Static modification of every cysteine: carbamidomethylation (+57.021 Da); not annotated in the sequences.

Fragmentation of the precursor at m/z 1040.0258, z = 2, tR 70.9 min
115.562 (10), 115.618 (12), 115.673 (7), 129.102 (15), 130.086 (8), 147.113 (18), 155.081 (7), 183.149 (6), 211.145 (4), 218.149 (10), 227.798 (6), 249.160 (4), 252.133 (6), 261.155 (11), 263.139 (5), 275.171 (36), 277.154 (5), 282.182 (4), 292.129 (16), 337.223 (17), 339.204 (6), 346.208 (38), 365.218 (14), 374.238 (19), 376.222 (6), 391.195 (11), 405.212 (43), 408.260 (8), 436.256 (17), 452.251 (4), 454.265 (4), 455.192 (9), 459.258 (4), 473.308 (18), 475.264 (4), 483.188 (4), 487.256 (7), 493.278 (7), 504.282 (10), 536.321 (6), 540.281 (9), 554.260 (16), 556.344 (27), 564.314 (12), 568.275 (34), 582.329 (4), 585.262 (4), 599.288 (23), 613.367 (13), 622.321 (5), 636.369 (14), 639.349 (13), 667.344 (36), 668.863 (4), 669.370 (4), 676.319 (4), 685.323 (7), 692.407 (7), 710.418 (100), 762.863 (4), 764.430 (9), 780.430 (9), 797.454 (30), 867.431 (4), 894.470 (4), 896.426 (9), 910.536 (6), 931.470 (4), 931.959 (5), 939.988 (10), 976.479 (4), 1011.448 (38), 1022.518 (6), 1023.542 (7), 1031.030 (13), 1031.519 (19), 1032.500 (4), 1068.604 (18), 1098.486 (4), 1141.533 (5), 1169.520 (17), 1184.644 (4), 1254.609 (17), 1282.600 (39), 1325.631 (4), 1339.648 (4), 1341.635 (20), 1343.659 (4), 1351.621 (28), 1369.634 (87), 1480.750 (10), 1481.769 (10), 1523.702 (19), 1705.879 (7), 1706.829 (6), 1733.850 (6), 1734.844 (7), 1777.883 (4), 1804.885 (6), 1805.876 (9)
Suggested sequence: AENQRPAEDSALSPGPLAGAK
Conf.: 99%
Modified residues: none
Chemical formula: C87H143N27O32
Theoretical neutral mass: 2078.0392 Da
Intensity explained: 61%
Source protein: Leucine-rich repeat flightless-interacting protein 1 (Lrrfip1, Q3UZ39)
Position in protein: 290-310
Protein's organism: Mus musculus
Annotated peaks:
y1-18	129.102
y1-17	130.086
y1	147.113
int PG	155.081
int PL-28	183.149
int PL	211.145
y2	218.149
int PGP	252.133
y3	275.171
int PLA	282.182
int GPLA	339.204
y4	346.208
int PGPL	365.218
int PGPLA	436.256
int PGPLAG	493.278
y6	556.344
b11^2+	585.262
b5	599.288
y7	613.367
b13-18^2+	676.319
b13^2+	685.323
y8	710.418
y9-17	780.430
y9	797.454
b17^2+	867.431
b8	896.426
y10	910.536
y19^2+	939.988
b9	1011.448
parent-18^2+	1031.030
parent-17^2+	1031.519
y12	1068.604
b10	1098.486
b11	1169.520
a12	1254.609
b12	1282.600
a13	1341.635
b13-18	1351.621
b13	1369.634
y16	1480.750
b15	1523.702
b17	1733.850
b17 M+1	1734.844
b18	1804.885
b18 M+1	1805.876

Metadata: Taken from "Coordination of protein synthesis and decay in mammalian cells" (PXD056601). Organism of origin: Mus musculus. FASP digestion (TCEP reduction, iodoacetamide alkylation, trypsin/LysC), C18 StageTip desalting; nanoLC on 50 cm C18 column, 150 min gradient, Orbitrap Exploris 480, data-dependent HCD acquisition, label-free quantification. Protein cleavage by trypsin. MS instrument: Orbitrap Exploris 480 | fragmentation: HCD.